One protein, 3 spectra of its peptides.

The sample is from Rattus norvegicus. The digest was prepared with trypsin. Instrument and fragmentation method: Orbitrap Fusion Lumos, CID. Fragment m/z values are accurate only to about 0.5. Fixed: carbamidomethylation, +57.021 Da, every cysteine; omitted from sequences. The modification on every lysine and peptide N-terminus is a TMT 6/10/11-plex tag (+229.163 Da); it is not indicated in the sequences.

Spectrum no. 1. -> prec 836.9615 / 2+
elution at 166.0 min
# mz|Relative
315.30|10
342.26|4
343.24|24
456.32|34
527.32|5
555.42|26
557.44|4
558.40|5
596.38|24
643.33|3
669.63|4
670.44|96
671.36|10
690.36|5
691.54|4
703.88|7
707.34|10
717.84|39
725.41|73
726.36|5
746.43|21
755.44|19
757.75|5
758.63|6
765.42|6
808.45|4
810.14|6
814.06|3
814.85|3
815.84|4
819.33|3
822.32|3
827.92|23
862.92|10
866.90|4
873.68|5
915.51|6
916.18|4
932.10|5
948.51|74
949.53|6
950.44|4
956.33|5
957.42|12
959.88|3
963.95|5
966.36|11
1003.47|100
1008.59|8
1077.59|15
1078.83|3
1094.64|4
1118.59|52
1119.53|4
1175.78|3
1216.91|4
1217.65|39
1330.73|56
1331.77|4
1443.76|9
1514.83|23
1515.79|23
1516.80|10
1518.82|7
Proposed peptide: ILVDYDEKGY
Assignment confidence: confident
Ions assigned:
1003.47: y6
670.44: b4
948.51: b6
725.41: y4
1330.73: y9
1118.59: y7
717.84: b8++
1217.65: y8
456.32: b2
555.42: b3
343.24: b1
596.38: y3
827.92: precursor-H2O++
746.43: b9++
1077.59: b7
315.30: a1
671.36: b4 iso1
707.34: y4-H2O
949.53: b6 iso1
527.32: a3
726.36: y4 iso1
1331.77: y9 iso1
1119.53: y7 iso1

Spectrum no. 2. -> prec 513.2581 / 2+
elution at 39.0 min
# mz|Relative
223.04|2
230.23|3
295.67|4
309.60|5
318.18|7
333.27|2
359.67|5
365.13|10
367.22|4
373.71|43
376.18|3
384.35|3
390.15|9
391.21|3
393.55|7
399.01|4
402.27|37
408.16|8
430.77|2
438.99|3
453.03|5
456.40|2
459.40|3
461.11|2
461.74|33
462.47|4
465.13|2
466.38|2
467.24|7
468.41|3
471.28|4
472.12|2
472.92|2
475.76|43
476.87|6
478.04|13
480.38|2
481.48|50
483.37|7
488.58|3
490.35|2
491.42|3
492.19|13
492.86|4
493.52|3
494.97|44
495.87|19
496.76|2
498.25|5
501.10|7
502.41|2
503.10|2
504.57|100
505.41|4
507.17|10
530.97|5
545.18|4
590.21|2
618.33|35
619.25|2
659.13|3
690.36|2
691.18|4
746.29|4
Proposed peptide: HNHQGFG
Assignment confidence: confident
Ions assigned:
504.57: precursor-H2O++
481.48: b2
475.76: b6++
373.71: b4++
402.27: b5++
618.33: b3
390.15: y4-H2O
408.16: y4
545.18: y5
746.29: b4
367.22: b1
619.25: b3 iso1
223.04: y2

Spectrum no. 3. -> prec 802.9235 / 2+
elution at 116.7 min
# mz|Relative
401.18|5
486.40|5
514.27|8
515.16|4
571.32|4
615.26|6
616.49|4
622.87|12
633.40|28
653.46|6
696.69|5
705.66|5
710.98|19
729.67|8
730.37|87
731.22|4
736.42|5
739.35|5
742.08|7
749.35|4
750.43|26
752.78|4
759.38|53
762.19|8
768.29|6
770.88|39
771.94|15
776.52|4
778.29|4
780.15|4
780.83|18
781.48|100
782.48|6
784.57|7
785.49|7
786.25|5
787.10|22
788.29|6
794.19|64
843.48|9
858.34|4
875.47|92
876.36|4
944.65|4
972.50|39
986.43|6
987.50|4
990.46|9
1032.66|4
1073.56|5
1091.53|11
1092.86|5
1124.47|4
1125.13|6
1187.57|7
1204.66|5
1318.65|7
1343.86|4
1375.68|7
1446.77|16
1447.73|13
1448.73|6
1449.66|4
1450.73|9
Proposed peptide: GNLTDLETNGVRS
Assignment confidence: confident
Ions assigned:
875.47: y8
730.37: b5
794.19: precursor-H2O++
972.50: b7
633.40: y6
750.43: b12++
1091.53: y10
843.48: b6
990.46: y9
1318.65: y12
1204.66: y11
486.40: a3
731.22: b5 iso1
876.36: y8 iso1
858.34: y8-NH3

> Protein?
4-hydroxyphenylpyruvate dioxygenase (Hpd, P32755).

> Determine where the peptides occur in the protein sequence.
ILVDYDEKGY (322-331), HNHQGFG (354-360), GNLTDLETNGVRS (379-391).

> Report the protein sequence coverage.
8% coverage, from 30 of 393 residues.